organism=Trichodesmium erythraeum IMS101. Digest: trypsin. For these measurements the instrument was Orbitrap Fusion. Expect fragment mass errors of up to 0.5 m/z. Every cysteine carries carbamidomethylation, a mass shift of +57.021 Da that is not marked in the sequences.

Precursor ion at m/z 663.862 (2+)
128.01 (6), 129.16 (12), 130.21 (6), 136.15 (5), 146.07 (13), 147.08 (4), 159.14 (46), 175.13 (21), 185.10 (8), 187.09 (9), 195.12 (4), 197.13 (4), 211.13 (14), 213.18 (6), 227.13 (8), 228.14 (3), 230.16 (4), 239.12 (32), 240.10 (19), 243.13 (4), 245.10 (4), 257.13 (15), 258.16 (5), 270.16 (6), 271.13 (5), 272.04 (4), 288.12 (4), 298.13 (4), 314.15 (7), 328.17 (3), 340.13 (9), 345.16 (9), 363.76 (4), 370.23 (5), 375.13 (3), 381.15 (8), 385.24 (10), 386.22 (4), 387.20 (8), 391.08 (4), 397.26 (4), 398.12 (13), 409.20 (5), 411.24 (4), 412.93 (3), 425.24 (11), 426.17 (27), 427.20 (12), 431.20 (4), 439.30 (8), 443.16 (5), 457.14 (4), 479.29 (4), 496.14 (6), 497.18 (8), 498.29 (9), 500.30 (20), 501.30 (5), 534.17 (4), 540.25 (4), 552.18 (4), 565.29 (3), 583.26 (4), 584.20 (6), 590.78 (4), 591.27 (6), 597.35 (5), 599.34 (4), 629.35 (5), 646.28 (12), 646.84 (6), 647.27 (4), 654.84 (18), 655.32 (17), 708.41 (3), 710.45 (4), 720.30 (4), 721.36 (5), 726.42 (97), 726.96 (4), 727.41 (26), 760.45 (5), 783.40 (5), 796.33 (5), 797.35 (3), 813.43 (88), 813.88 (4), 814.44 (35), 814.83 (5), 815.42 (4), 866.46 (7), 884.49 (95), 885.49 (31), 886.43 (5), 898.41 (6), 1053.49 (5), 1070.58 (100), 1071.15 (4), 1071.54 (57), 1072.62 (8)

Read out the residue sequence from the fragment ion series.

Precursor m/z = 663.862, charge = 2+, neutral mass = 1325.709 Da.

From the C-terminus, the y series, with water plus one proton (19.018) as its origin:
y1 175.13: +156.11 = R
y2 288.12: +112.99 = L/I
y3 387.20: +99.08 = V
y4 500.30: +113.10 = L/I
y5 629.35: +129.05 = E
y6 726.42: +97.07 = P
y7 813.43: +87.01 = S
y8 884.49: +71.06 = A
y9 1070.58: +186.09 = W
Interval from the last y ion to the full peptide (MH+): 256.14 = maybe K/Q + K/Q

The b ladder begins at 1.007 (a proton) and is read from the N-terminus:
b2 257.13: +256.12 = maybe K/Q + K/Q
b3 443.16: +186.03 = W

Reading, N- to C-terminus: <gap 256.12>WASPELVLR (unresolved stretches are given as masses). Mass does not tell L from I, so L stands for either.

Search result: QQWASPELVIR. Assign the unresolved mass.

QQ weighs 256.117, for the gap of 256.12.
The peptide's calculated mass is 1325.709 Da.

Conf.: 0.99
Labelled peaks: {"Imm-W": 159.14, "y1": 175.13, "b2-18": 239.12, "b2": 257.13, "y2-18": 270.16, "y2": 288.12, "y3-17": 370.23, "y3": 387.20, "b3-18": 425.24, "b3-17": 426.17, "b3": 443.16, "b4-18": 496.14, "b4-17": 497.18, "y4": 500.30, "y4 M+1": 501.30, "b5-18": 583.26, "b5-17": 584.20, "y5": 629.35, "prec-18^2": 654.84, "y6-18": 708.41, "y6": 726.42, "y7": 813.43, "y8-18": 866.46, "y8": 884.49, "y8 M+1": 885.49, "y9": 1070.58}